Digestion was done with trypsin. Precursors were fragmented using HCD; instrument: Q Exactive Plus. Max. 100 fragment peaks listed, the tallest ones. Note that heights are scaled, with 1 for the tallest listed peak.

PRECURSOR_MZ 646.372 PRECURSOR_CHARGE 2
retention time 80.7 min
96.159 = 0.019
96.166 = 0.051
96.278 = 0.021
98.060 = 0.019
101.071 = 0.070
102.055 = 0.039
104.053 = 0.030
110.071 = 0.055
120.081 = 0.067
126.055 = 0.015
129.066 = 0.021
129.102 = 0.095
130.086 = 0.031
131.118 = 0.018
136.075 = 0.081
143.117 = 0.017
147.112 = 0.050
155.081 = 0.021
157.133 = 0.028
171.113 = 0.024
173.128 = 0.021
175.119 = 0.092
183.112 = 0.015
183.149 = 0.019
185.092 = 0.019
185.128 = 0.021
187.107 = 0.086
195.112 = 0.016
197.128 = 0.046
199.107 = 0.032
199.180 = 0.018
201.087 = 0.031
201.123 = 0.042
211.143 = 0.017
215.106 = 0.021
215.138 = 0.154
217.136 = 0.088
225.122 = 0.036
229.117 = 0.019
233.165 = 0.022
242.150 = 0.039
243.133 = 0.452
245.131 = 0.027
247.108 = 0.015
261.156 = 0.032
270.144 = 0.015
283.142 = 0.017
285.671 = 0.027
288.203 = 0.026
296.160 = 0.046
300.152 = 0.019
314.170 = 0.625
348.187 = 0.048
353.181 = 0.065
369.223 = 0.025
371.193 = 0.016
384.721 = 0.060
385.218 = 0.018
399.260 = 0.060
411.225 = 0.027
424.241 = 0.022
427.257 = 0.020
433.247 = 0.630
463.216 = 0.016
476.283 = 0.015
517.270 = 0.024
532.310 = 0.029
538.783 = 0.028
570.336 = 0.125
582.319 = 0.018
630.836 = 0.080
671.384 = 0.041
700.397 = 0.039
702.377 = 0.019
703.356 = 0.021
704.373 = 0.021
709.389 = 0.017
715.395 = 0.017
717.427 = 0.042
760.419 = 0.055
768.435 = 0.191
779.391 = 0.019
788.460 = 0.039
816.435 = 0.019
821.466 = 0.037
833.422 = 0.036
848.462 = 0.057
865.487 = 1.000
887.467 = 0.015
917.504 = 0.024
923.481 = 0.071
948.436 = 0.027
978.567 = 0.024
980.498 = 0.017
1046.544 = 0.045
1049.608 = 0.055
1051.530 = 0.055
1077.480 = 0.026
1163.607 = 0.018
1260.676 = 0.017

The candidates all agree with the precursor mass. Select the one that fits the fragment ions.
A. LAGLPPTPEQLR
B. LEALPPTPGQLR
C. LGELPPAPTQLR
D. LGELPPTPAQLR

B, peptide LEALPPTPGQLR.

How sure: near certain
Annotated peaks: 101.071: imm Q | 102.055: imm E | 155.081: int PG | 157.133: int AL-CO | 171.113: int PT-CO | 175.119: y1 | 183.149: int LP-CO | 185.128: int AL | 195.112: int PP | 199.107: int PT | 201.087: int EA | 211.143: int LP | 215.138: a2 | 225.122: b2-H2O | 242.150: int QL | 243.133: b2 | 283.142: int PGQ | 288.203: y2 | 296.160: b3-H2O | 314.170: b3 | 353.181: int PTPG | 384.721: y7 2+ | 399.260: a4 | 411.225: int EALP | 424.241: y8-H2O 2+ | 427.257: b4 | 433.247: y8 2+ | 570.336: y5 | 671.384: y6 | 768.435: y7 | 848.462: y8-NH3 | 865.487: y8 | 978.567: y9 | 1049.608: y10